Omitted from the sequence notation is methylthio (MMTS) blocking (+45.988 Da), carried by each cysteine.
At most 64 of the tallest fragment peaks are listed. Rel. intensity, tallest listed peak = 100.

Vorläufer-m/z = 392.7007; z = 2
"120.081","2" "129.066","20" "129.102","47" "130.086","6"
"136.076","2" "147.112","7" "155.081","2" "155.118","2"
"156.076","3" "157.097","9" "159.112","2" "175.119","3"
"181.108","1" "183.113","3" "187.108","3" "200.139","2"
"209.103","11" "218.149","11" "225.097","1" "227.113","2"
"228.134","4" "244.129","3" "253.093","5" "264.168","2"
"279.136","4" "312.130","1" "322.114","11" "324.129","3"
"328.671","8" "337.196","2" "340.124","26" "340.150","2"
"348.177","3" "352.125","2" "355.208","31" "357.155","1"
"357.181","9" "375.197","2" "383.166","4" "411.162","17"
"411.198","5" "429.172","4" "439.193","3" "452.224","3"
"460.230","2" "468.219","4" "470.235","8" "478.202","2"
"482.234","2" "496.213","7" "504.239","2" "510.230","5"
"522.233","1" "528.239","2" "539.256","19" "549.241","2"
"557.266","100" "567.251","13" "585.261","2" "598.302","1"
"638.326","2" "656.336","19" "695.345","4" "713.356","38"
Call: AGVSDHAK [0.99]
PTMs: none | Molecular formula: C32H53N11O12 | Matched intensity: 87% | Cleavages seen: 7 of 7 | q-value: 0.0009 | Protein: H(+)-exporting diphosphatase (AXG93_4689s1650, A0A176WKK0) | Position in protein: 698-705 | Organism: Marchantia polymorpha | Observed mass: 783.387 Da
Assignments: {"b2": 129.07, "y1-H2O": 129.10, "y1-NH3": 130.09, "y1": 147.11, "internal-GV": 157.10, "internal-VS-CO": 159.11, "internal-HA-CO": 181.11, "internal-VS": 187.11, "a3": 200.14, "internal-HA": 209.10, "y2": 218.15, "internal-DH-CO": 225.10, "b3": 228.13, "internal-GVS": 244.13, "internal-DH": 253.09, "y5(2+)": 279.14, "internal-SDH-H2O": 322.11, "internal-DHA": 324.13, "y6(2+)": 328.67, "y3-H2O": 337.20, "internal-SDH": 340.12, "y7-H2O(2+)": 348.18, "y3": 355.21, "y7(2+)": 357.18, "internal-SDHA": 411.16, "internal-VSDH": 439.19, "y4-H2O": 452.22, "y4": 470.24, "y5-H2O": 539.26, "b6-H2O": 549.24, "y5": 557.27, "b6": 567.25, "y6-H2O": 638.33, "y6": 656.34, "y7-H2O": 695.35, "y7": 713.36}

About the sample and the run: The sample comes from Marchantia polymorpha. Digestion enzyme: trypsin. Instrument and fragmentation method: Orbitrap Exploris 480, HCD.